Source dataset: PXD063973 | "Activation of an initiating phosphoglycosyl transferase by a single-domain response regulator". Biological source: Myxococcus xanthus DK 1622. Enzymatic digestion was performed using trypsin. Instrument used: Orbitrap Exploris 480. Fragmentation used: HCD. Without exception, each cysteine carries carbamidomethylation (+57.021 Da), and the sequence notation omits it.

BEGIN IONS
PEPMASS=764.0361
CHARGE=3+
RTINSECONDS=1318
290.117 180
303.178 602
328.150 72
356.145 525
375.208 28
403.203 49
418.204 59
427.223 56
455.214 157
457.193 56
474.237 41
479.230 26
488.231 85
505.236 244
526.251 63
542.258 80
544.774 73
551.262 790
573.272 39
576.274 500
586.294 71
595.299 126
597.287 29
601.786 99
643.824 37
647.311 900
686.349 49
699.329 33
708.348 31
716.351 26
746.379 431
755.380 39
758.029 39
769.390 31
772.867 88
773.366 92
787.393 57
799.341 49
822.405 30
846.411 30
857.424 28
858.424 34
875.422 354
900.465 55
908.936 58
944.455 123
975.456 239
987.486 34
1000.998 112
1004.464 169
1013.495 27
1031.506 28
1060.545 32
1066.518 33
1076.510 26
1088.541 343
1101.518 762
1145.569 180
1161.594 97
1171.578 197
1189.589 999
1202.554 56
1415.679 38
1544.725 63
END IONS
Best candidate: TGMLADRTELTPEEVAASDQR [99%]
Formula: C93H156N28O37S
Intensity explained: 92%
Bonds covered: 17 of 20
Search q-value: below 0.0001
Protein: Membrane protein (MXAN_5028, Q1D2E0)
Protein positions: 278-298
Measured neutral mass: 2289.086 Da
Stretches of unproven order: T1-G2, D6-R7, Q20-R21
Peak annotations:
* 290.117 = b3
* 303.178 = y2
* 328.150 = TPE internal
* 356.145 = PEE internal
* 375.208 = a4
* 403.203 = b4
* 418.204 = y3
* 455.214 = PEEV internal
* 457.193 = TPEE internal
* 474.237 = b5
* 479.230 = b9-H2O^2
* 488.231 = b9^2
* 505.236 = y4
* 526.251 = PEEVA internal
* 542.258 = y10-H2O^2
* 544.774 = b10^2
* 551.262 = y10^2
* 576.274 = y5
* 586.294 = b11-H2O^2
* 595.299 = b11^2
* 597.287 = PEEVAA internal
* 601.786 = y11^2
* 643.824 = b12^2
* 647.311 = y6
* 708.348 = b13^2
* 746.379 = y7
* 758.029 = parent-H2O^3
* 772.867 = b14^2
* 773.366 = y14^2
* 822.405 = b15^2
* 846.411 = b8
* 875.422 = y8
* 908.936 = y16^2
* 944.455 = y17^2
* 975.456 = b9
* 1000.998 = y18^2
* 1004.464 = y9
* 1060.545 = a10
* 1066.518 = y19^2
* 1088.541 = b10
* 1101.518 = y10
* 1161.594 = a11
* 1171.578 = b11-H2O
* 1189.589 = b11
* 1202.554 = y11
* 1415.679 = b13
* 1544.725 = b14